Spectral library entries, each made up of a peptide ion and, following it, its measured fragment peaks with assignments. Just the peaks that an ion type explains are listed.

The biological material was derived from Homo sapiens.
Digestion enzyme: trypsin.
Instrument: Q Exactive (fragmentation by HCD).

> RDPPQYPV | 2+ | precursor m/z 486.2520
70.066(100) [immonium P]
72.082(11) [immonium V]
84.045(6) [immonium Q-NH3]
88.040(2) [immonium D]
101.071(3) [immonium Q]
112.087(4) [immonium R-NH3]
136.076(32) [immonium Y]
213.086(6) [int DP]
215.139(79) [y2]
226.118(2) [int PQ]
233.624(2) [b4^2]
255.108(4) [b2-NH3]
272.135(24) [b2]
323.171(2) [int PPQ]
369.187(6) [b3]
378.202(3) [y3]
566.306(7) [a5]
594.301(19) [b5]
729.371(19) [a6]
757.363(6) [b6]
Certainty: 90%

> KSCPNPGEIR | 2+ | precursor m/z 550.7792
84.045(5) [immonium E-H2O]
84.081(100) [immonium K-NH3]
86.097(14) [immonium L/I]
87.056(2) [immonium N]
101.108(9) [a1]
102.055(2) [immonium E]
112.087(5) [immonium R-NH3]
157.109(2) [y1-H2O]
158.092(4) [y1-NH3]
175.119(27) [y1]
198.123(5) [b2-H2O]
199.107(2) [b2-NH3]
216.134(6) [b2]
271.177(2) [y2-NH3]
284.124(3) [int PGE]
288.202(26) [y2]
301.132(2) [b3-H2O]
319.144(3) [b3]
391.712(2) [y7^2]
397.209(2) [int PGEI]
474.265(3) [y4]
554.297(6) [y5-NH3]
571.321(23) [y5]
668.341(2) [y6-NH3]
782.417(29) [y7]
885.424(14) [y8]
972.456(24) [y9]
Certainty: 99%

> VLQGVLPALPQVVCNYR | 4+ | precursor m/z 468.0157
136.076(16) [immonium Y]
158.092(15) [y1-NH3]
175.119(20) [y1]
185.164(50) [a2]
213.160(26) [b2]
282.181(40) [int LPA]
285.155(43) [int QGV]
299.170(17) [int LQG]
321.155(8) [y2-NH3]
325.186(23) [int PQV]
338.182(9) [y2]
339.202(16) [int LPQ]
341.219(9) [b3]
370.245(23) [a4]
395.265(27) [int LPAL]
398.238(32) [b4]
452.227(14) [y3]
497.307(19) [b5]
507.290(14) [int PALPQ]
538.205(8) [y4-NH3]
555.235(100) [y4]
654.306(73) [y5]
753.369(28) [y6]
778.488(8) [b8]
881.433(9) [y7]
978.475(56) [y8]
Certainty: 99%

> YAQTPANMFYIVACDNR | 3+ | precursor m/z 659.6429
143.118(4) [int VA-CO]
158.092(5) [y1-NH3]
169.097(7) [int PA]
171.113(6) [int VA]
175.119(16) [y1]
185.164(7) [int IV-CO]
207.113(11) [a2]
212.103(6) [int QT-H2O]
213.160(4) [int IV]
230.114(4) [int QT]
235.107(7) [b2]
249.159(11) [int YI-CO]
272.135(19) [y2-NH3]
277.155(5) [int YI]
283.140(26) [int PAN]
289.161(100) [y2]
311.138(4) [int FY]
363.167(7) [b3]
384.187(3) [int TPAN]
386.184(4) [y3-H2O]
387.163(3) [y3-NH3]
393.159(4) [int NMF]
404.191(4) [y3]
414.179(11) [int PANM]
446.202(4) [b4-H2O]
464.212(7) [b4]
490.172(3) [y4-NH3]
507.197(23) [y4]
560.223(3) [y5-H2O]
561.253(4) [int PANMF]
578.236(61) [y5]
677.305(65) [y6]
724.313(4) [int PANMFY]
728.338(5) [b7-H2O]
729.328(6) [b7-NH3]
746.348(11) [b7]
790.389(34) [y7]
859.372(7) [b8-H2O]
877.382(13) [b8]
953.451(25) [y8]
1007.434(5) [b9-NH3]
1024.448(4) [b9]
1100.520(7) [y9]
Certainty: 99%